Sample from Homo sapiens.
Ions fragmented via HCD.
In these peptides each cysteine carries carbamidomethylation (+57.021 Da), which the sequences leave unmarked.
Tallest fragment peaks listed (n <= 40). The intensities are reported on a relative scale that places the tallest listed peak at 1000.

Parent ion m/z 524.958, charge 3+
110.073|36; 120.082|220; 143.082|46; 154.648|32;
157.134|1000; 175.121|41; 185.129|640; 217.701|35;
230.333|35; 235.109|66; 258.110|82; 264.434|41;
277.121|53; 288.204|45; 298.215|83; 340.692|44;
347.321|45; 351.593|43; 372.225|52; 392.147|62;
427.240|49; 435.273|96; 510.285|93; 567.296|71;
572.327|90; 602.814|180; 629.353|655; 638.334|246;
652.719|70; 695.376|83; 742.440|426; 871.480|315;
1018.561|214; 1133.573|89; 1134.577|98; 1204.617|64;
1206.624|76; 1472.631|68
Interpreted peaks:
* 175.121 = y1 +R
* 288.204 = y2 +L
* 435.273 = y3 +F
* 572.327 = y4 +H
* 629.353 = y5 +G
* 742.440 = y6 +I
* 871.480 = y7 +E
* 1018.561 = y8 +F
* 1133.573 = y9 +D
* 567.296 = y9^2
* 1204.617 = y10 +A
* 602.814 = y10^2
* 638.334 = y11^2 +A
* 185.129 = b2 +AI
* 298.215 = b3 +L
* 427.240 = y7-18^2
* 157.134 = a2
* 143.082 = internal-AA
* 258.110 = internal-AAD
* 277.121 = internal-FE
* 392.147 = internal-DFE
* 110.073 = imm H
* 120.082 = imm F
* 1134.577 = y9 13C
Sequence: AILAADFEIGHFLR
Conf.: very strong
PTMs: none; Explained intensity: 86%; Backbone bonds with an ion: 12 of 13; Taxon: Homo sapiens; Observed mass: 1571.852 Da; Order not fixed by the main ion series: A1-I2